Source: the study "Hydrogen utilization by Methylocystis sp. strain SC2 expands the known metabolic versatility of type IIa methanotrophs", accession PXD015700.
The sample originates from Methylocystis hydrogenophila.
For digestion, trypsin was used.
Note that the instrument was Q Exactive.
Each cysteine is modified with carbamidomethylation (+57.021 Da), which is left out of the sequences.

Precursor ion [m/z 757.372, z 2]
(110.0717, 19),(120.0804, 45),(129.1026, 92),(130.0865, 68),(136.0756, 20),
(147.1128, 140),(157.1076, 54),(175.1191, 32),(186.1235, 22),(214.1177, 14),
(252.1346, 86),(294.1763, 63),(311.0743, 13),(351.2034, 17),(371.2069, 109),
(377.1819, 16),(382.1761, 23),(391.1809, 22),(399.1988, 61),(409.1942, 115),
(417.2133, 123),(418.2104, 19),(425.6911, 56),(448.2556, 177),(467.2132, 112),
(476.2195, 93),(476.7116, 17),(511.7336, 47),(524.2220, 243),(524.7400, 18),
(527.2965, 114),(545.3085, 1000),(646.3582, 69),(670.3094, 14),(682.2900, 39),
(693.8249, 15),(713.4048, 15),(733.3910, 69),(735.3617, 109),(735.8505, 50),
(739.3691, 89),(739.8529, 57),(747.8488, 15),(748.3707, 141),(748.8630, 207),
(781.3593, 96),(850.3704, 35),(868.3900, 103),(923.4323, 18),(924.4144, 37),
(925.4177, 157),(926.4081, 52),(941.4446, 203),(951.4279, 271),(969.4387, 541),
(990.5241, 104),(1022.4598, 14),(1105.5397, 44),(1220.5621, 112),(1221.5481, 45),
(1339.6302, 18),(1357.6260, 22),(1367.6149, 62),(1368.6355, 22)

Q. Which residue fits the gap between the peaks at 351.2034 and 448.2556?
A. Peak-to-peak difference 97.0522; matches proline (P), residue mass 97.0528.

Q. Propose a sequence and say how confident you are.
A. RHDDASVSTPPGFK
Confidence: secure, 99%

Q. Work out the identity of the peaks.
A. {"imm. H": 110.0717, "imm. F": 120.0804, "y1-H2O": 129.1026, "y1-NH3": 130.0865, "y1": 147.1128, "internal PPG": 252.1346, "y3": 351.2034, "b7-H2O^2+": 382.1761, "b7^2+": 391.1809, "b3": 409.1942, "b8-H2O^2+": 425.6911, "y4": 448.2556, "b9-H2O^2+": 476.2195, "b9-NH3^2+": 476.7116, "b4": 524.2220, "b10-H2O^2+": 524.7400, "y5": 545.3085, "y6": 646.3582, "b6": 682.2900, "y7": 733.3910, "precursor-H2O^2+": 748.3707, "precursor-NH3^2+": 748.8630, "b7": 781.3593, "b8-H2O": 850.3704, "b8": 868.3900, "a9": 941.4446, "b9-H2O": 951.4279, "b9": 969.4387, "y10": 990.5241, "b12": 1220.5621, "y13-H2O": 1339.6302, "y13": 1357.6260}

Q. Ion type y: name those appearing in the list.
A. y1, y3, y4, y5, y6, y7, y10 and y13.

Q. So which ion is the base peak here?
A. The ion at m/z 545.3085 is y5, corresponding to the last 5 residues (PPGFK), charge 1+.